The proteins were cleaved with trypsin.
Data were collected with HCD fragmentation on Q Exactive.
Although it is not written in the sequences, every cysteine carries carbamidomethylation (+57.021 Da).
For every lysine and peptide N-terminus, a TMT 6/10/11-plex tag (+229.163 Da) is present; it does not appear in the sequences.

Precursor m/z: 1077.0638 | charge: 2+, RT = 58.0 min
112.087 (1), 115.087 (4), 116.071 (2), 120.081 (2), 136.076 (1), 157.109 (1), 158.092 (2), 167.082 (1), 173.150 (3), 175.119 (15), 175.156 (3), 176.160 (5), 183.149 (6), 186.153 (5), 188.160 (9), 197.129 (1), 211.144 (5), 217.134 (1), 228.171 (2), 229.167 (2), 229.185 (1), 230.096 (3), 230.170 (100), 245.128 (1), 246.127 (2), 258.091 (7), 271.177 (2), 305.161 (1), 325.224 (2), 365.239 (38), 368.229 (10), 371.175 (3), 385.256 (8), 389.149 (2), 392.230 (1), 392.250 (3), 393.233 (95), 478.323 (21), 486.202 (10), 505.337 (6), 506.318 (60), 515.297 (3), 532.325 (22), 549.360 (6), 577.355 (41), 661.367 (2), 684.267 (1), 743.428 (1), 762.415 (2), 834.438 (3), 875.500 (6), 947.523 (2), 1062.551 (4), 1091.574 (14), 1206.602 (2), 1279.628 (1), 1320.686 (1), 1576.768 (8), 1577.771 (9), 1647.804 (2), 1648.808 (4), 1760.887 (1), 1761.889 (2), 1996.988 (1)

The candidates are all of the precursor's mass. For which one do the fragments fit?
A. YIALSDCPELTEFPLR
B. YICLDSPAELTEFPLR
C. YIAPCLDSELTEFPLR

Final answer: C, YIAPCLDSELTEFPLR. Matched b and y ion counts: 12 for A, 10 for B and 17 for C.

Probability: 99%
Labelled peaks: 230.170 (tag ion), 393.233 (b1), 506.318 (b2), 577.355 (b3), 365.239 (a1), 532.325 (y4), 478.323 (a2), 175.119 (y1), 1091.574 (y9), 368.229 (y3-NH3), 486.202 (int PCLD), 1577.771 (y13 isotope), 1576.768 (y13), 385.256 (y3), 258.091 (int PC), 183.149 (int PL-CO), 875.500 (y7), 549.360 (a3), 211.144 (int PL), 1062.551 (b7), 1648.808 (y14 isotope), 230.096 (int PC-CO), 834.438 (b5), 515.297 (y4-NH3), 371.175 (int PCL), 158.092 (y1-NH3), 1647.804 (y14), 1761.889 (y15 isotope), 120.081 (immonium F), 1206.602 (y10), 762.415 (y6), 389.149 (int CLD), 271.177 (y2-NH3), 661.367 (y5), 947.523 (b6), 245.128 (int FP), 1760.887 (y15), 112.087 (immonium R-NH3), 136.076 (immonium Y), 157.109 (y1-H2O), 217.134 (int FP-CO)